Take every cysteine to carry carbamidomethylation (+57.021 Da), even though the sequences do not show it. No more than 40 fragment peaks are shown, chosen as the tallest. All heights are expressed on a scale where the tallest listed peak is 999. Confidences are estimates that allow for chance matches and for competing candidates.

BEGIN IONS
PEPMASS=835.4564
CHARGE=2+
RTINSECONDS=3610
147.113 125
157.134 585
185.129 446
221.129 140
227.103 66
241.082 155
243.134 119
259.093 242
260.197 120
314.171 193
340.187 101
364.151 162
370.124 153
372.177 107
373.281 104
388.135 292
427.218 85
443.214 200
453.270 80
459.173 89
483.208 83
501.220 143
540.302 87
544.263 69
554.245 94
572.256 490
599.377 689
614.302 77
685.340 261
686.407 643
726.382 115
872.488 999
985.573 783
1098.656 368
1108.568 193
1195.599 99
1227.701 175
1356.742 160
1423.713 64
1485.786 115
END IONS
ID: AIEEEIIWSPELLK, almost certain, 99%
Explained intensity: 88%
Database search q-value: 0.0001
Source protein: Sll1273 protein (sll1273, P73541)
Protein positions: 275-288
Order not fixed by the main ion series: A1-I2, P10-E11
Peaks accounted for: 147.113 (y1), 157.134 (a2), 185.129 (b2), 227.103 (PE internal), 241.082 (EE-H2O internal), 243.134 (IE internal), 259.093 (EE internal), 260.197 (y2), 314.171 (b3), 340.187 (PEL internal), 370.124 (EEE-H2O internal), 372.177 (IEE internal), 373.281 (y3), 388.135 (EEE internal), 427.218 (SPEL internal), 443.214 (b4), 453.270 (PELL internal), 501.220 (IEEE internal), 544.263 (a5), 554.245 (b5-H2O), 572.256 (b5), 599.377 (y5), 685.340 (b6), 686.407 (y6), 872.488 (y7), 985.573 (y8), 1098.656 (y9), 1227.701 (y10), 1356.742 (y11), 1485.786 (y12)

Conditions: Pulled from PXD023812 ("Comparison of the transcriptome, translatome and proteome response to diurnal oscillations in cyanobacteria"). The sample material stems from Synechocystis sp. PCC 6803 substr. GT-I. Conditions of this sample: strain: PCC 6803 substrain GT-I; material: cells; medium: BG-11; setting: turbidostat photobioreactor, artificial day-night light regime, 7% CO2. Digested with trypsin. Acquisition: HCD on Q Exactive HF.